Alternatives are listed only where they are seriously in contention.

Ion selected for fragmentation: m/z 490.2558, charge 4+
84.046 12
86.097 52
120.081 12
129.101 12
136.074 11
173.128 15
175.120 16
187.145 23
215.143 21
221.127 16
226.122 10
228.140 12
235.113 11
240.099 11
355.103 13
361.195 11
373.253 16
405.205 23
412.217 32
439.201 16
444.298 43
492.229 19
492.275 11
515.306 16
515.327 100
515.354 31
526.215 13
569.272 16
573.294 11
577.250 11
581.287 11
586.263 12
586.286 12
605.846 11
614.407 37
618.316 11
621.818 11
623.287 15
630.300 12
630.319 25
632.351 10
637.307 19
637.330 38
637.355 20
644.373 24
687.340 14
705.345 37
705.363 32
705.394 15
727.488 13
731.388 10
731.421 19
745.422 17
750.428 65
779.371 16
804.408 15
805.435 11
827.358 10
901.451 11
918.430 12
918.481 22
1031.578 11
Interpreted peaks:
- 86.10: imm. L/I
- 129.10: y1-H2O+
- 187.15: a2+
- 215.14: b2+
- 573.29: y10++
- 586.29: b5+
- 618.32: y5+
- 621.82: y11-NH3++
- 630.32: y11++
- 687.34: y6-H2O+
- 705.35: y6+
- 804.41: y7+
- 901.45: y8-NH3+
- 918.48: y8+
Interpretation: TIEQNINNLNVSEADRK
Assignment confidence: near certain, 99%
Precursor error: +3.9 ppm
Intensity explained: 23%
Stretches of unproven order: T1-I2, E3-N5, N8-L9, E13-K17

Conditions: Sampled organism(s): Homo sapiens. Recorded for this sample: material: induced pluripotent stem cells; strain: 32R1-P32. The proteins underwent trypsin digestion. Mass spectrometer: TripleTOF 5600.